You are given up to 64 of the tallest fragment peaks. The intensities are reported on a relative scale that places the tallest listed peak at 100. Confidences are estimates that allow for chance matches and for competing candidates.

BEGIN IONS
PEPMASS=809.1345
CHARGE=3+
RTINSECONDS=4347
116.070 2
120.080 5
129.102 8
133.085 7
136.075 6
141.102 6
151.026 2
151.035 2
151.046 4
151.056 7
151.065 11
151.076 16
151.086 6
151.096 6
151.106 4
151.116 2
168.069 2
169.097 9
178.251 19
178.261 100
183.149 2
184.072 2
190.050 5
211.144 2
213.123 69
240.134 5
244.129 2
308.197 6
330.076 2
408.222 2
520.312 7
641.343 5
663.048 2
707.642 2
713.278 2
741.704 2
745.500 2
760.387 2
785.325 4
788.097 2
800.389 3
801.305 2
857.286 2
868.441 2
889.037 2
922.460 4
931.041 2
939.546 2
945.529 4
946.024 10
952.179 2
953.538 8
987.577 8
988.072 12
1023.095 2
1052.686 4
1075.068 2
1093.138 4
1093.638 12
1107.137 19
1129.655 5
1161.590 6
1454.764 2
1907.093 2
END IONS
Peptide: APAPAPEERIEPPVKPLLPPLPP
Assignment confidence: 0.90
Chemical formula: C115H185N27O30
Error: +1.5 ppm
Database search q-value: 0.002
Source protein: Adipocyte enhancer-binding protein 1 (AEBP1, Q8IUX7)
Protein positions: 278-300
Species: Homo sapiens
Order not fixed by the main ion series: A1-P2, P4-A5, P6-E11, P12-V14, K15-L18, P19-L21
Assigned peaks:
| m/z | ion |
|---|---|
| 213.123 | y2 |
| 1107.137 | b21++ |
| 1093.638 | y20++ |
| 169.097 | b2 |
| 953.538 | b18++ |
| 520.312 | y5 |
| 151.086 | b2-H2O |
| 1161.590 | b11 |
| 308.197 | y3-H2O |
| 141.102 | a2 |
| 240.134 | b3 |
| 116.070 | y1 |
| 408.222 | b5 |
| 1454.764 | b14 |

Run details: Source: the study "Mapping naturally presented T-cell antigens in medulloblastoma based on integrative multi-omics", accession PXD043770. This one is from Homo sapiens. Sample conditions: material: brain tumor tissue; clinical group: medulloblastoma; extract: HLA class II immunoprecipitation (Tü39 and L243). Which protease was used? None; the peptides were measured undigested. Spectra were acquired by HCD fragmentation; the instrument was Orbitrap Fusion Lumos.